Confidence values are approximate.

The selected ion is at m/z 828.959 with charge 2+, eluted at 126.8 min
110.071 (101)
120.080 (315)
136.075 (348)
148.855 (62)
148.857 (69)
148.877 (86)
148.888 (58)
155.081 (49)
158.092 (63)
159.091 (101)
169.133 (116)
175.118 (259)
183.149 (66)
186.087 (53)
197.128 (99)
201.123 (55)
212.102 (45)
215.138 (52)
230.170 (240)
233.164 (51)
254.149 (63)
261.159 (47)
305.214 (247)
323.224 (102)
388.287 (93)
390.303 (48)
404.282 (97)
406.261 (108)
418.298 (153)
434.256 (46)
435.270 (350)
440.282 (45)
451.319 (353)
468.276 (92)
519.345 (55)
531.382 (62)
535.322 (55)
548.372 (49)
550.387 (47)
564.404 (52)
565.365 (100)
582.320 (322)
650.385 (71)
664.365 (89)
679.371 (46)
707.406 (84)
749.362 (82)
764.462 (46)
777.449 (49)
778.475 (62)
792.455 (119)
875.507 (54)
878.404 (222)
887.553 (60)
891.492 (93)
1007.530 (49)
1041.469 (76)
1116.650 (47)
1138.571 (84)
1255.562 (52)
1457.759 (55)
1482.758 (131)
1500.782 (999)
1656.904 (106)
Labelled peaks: 175.118 -> y1 | 435.270 -> y3 | 1007.530 -> y8 | 1138.571 -> y9 | 406.261 -> b1 | 519.345 -> b2 | 650.385 -> b3 | 707.406 -> b4 | 158.092 -> y1-NH3 | 1656.904 -> parent | 120.080 -> imm. F | 159.091 -> imm. W | 305.214 -> whole tag
Top hit: [TMTpro]-TIMGWTLDFLR
Conf.: 99%
Mods: a TMTpro tag on the N-terminus; Calculated mass: 1655.9030 Da; Matched intensity: 25%; Bonds covered: 6 of 10; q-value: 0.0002; Precursor neutral mass: 1655.903 Da; Order not shown by the fragments: W5-D8, F9-L10

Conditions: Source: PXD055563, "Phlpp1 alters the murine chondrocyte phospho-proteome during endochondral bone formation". Sample source (organism): Mus musculus. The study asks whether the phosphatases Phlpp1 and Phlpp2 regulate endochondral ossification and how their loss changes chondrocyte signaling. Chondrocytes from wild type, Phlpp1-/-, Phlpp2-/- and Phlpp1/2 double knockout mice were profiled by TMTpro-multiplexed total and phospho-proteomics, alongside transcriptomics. Recorded for this sample: material: chondrocytes; extract: total protein (unenriched); fraction: 12. The proteins underwent trypsin digestion. Data were collected on Orbitrap Fusion Lumos.